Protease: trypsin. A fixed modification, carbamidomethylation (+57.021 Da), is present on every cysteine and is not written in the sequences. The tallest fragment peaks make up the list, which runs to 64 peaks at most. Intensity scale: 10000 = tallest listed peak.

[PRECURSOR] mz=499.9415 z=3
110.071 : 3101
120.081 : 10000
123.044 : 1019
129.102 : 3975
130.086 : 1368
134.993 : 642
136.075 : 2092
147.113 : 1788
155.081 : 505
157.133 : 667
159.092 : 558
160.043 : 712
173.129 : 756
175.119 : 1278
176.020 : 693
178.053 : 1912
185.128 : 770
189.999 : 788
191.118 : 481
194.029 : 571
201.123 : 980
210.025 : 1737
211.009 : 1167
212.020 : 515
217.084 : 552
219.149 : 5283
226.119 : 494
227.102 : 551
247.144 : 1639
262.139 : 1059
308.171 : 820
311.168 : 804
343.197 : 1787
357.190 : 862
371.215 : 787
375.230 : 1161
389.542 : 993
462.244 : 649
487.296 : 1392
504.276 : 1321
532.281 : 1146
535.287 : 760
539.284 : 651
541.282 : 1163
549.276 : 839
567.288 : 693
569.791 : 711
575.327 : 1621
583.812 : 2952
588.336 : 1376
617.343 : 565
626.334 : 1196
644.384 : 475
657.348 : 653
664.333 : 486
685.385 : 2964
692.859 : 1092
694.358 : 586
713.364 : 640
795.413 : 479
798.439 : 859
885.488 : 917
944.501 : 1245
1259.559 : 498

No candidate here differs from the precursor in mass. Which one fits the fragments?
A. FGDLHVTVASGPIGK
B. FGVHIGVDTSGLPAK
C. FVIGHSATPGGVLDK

C (FVIGHSATPGGVLDK). How many b and y ions does each candidate match? 1 for A, 2 for B and 11 for C.

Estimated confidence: confident, 99%
Explained peaks: imm F = 120.08 | a2 = 219.15 | y1-H2O = 129.10 | imm H = 110.07 | y7 = 685.39 | y1 = 147.11 | y7++ = 343.20 | b2 = 247.14 | y6 = 588.34 | y1-NH3 = 130.09 | y10 = 944.50 | y13++ = 626.33 | y11++ = 541.28 | y3 = 375.23 | y11-H2O++ = 532.28 | y2 = 262.14 | int(IGH) = 308.17 | int(PGGV) = 311.17 | y12++ = 569.79 | int(PGGVLD) = 539.28 | b7-H2O = 694.36 | y13-H2O++ = 617.34 | int(PG) = 155.08 | b8-H2O = 795.41